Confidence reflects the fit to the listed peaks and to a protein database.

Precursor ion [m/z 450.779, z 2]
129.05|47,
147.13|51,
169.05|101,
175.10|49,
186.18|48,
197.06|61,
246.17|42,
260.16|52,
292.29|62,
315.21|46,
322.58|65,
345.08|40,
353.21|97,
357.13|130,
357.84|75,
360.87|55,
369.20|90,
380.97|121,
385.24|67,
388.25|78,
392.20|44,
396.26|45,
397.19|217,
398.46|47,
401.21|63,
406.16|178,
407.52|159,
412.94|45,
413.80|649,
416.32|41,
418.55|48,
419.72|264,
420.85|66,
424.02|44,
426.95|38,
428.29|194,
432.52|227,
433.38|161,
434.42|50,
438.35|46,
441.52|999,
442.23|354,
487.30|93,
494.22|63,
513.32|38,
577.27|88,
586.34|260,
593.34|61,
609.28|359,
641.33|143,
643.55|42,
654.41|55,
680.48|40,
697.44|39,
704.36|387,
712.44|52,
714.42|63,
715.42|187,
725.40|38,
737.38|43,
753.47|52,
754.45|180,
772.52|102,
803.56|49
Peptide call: (cam)-KEVVQLK - medium, 75%; K(cam)EVVQLK - very low, 15%
Protein match: Small ribosomal subunit protein uS2 (rpsB, P21464)
Precursor neutral mass: 899.543 Da
Peak assignments for the first candidate: 441.52 = precursor-H2O++, 586.34 = y5, 397.19 = b3-NH3, 715.42 = y6, 754.45 = b6, 641.33 = b5, 487.30 = y4, 388.25 = y3, 260.16 = y2, 147.13 = y1, 186.18 = b1, 129.05 = y1-H2O, 315.21 = b2, 396.26 = b3-H2O, 737.38 = b6-NH3, 697.44 = y6-H2O, 513.32 = b4

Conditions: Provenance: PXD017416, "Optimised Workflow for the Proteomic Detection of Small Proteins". This sample is of Bacillus subtilis subsp. subtilis str. 168 origin. Recorded for this sample: strain: 168 trp+; material: cells; extract: trypsin digest; method: LTQ Orbitrap Elite, CID. Protein cleavage by trypsin. Precursors were fragmented using CID. Fragment masses are of low resolution, good to about 0.5 m/z.